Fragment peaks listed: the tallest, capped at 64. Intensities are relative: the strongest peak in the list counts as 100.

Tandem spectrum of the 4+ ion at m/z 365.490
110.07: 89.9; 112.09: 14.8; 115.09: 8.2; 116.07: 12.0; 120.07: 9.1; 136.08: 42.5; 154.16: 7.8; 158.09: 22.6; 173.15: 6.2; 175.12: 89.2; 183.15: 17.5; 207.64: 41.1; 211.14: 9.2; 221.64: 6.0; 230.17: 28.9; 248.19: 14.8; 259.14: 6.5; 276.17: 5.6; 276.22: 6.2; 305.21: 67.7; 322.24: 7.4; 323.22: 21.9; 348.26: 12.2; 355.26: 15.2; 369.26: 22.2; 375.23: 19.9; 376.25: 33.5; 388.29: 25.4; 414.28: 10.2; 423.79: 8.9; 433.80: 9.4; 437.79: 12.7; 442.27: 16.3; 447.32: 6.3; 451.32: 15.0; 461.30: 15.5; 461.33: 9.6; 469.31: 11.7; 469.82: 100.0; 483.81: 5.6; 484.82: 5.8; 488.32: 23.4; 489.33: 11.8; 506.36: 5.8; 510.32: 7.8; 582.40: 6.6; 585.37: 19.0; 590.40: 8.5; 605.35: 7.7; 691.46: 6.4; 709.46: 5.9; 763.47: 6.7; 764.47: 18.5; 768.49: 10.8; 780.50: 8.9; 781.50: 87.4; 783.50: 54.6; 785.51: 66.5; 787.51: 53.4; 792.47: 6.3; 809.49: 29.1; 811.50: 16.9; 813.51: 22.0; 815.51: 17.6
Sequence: (+304.21)-K(+304.21)HPLVTR
Confidence: high
Next best: none
Molecular formula: C54[13C]14H117N15[15N]4O15
Cleavages seen: 6 of 6
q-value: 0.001
Taxon: Homo sapiens
Precursor neutral mass: 1457.931 Da
Residues the ladder does not order: none
Peak labels:
m/z 110.07: imm(H)
m/z 112.09: imm(R-17)
m/z 158.09: y1-17
m/z 175.12: y1
m/z 259.14: y2-17
m/z 276.17: y2
m/z 305.21: tag ion
m/z 369.26: b1^2+
m/z 375.23: y3
m/z 437.79: b2^2+
m/z 488.32: y4
m/z 585.37: y5

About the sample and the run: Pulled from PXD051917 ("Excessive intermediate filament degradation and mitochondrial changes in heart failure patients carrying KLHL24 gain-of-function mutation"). The sample was obtained from Homo sapiens. For digestion, trypsin was used. Measured on Orbitrap Exploris 480 (HCD).